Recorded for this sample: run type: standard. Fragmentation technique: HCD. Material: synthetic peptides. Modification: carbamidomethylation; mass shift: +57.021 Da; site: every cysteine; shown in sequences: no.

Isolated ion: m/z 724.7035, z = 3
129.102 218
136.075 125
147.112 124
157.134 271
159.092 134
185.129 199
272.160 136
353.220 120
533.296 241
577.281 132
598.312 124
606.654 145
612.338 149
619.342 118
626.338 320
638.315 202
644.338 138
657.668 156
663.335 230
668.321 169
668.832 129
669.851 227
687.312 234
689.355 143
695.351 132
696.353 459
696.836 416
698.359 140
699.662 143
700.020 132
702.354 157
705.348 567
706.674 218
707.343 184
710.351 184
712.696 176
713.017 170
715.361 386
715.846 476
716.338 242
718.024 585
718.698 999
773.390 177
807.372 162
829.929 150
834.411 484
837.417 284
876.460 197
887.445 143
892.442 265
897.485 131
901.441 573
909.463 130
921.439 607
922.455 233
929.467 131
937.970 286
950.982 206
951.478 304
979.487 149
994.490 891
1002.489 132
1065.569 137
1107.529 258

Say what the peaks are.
[(577.281, "y4"), (834.411, "y7 +GSL"), (921.439, "y8 +S"), (1107.529, "y9 +W"), (638.315, "y11++ +PA"), (773.390, "y14++ +RGG"), (837.417, "y15++ +Q"), (901.441, "y16++ +Q"), (950.982, "y17++ +V"), (994.490, "y18++ +S"), (663.335, "y18+++"), (185.129, "b2 +AL"), (272.160, "b3 +S"), (897.485, "b9"), (1065.569, "b11 +PA"), (533.296, "b11++"), (626.338, "b12++ +W"), (669.851, "b13++ +S"), (698.359, "b14++ +G"), (892.442, "y16-H2O++"), (353.220, "b4-H2O"), (689.355, "b14-H2O++"), (157.134, "a2"), (718.698, "precursor-H2O+++"), (159.092, "W immonium"), (951.478, "y17++ 13C")]

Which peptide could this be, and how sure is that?
ALSVQQRGGPAWSGSLEWSR
Conf.: secure